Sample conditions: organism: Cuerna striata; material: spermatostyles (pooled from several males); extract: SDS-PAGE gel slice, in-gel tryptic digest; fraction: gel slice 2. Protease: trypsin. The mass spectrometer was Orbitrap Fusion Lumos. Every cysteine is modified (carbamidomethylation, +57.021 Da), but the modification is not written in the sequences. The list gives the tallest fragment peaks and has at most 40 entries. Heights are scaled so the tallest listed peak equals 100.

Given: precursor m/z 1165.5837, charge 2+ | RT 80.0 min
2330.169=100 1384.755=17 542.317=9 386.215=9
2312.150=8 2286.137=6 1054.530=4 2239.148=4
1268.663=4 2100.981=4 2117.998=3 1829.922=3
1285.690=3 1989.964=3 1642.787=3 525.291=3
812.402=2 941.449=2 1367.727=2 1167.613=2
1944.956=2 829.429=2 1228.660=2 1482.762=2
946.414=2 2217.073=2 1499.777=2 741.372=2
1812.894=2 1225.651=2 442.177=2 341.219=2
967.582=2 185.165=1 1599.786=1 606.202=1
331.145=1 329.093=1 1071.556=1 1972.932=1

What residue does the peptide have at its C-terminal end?
Arginine, symbol R.

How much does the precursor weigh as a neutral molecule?
First m/z − 1.00728, then × 2: 2329.153 Da.

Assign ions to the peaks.
386.22 y4, 542.32 y5, 829.43 y8, 1071.56 y10, 1285.69 y12, 1384.76 y13, 1499.78 y14, 1829.92 y17, 1989.96 y18, 2118.00 y19, 2217.07 y20, 341.22 b3, 946.41 b8, 1944.96 b17, 525.29 y5-NH3, 741.37 y7-NH3, 812.40 y8-NH3, 941.45 y9-NH3, 1054.53 y10-NH3, 1167.61 y11-NH3, 1268.66 y12-NH3, 1367.73 y13-NH3, 1482.76 y14-NH3, 1642.79 y15-NH3, 1812.89 y17-NH3, 1972.93 y18-NH3, 2100.98 y19-NH3, 185.17 a2, 2330.17 precursor, 331.15 internal-CGL

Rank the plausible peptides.
1. LVQCGLCDVTILEATDRPGGR	very strong, 99%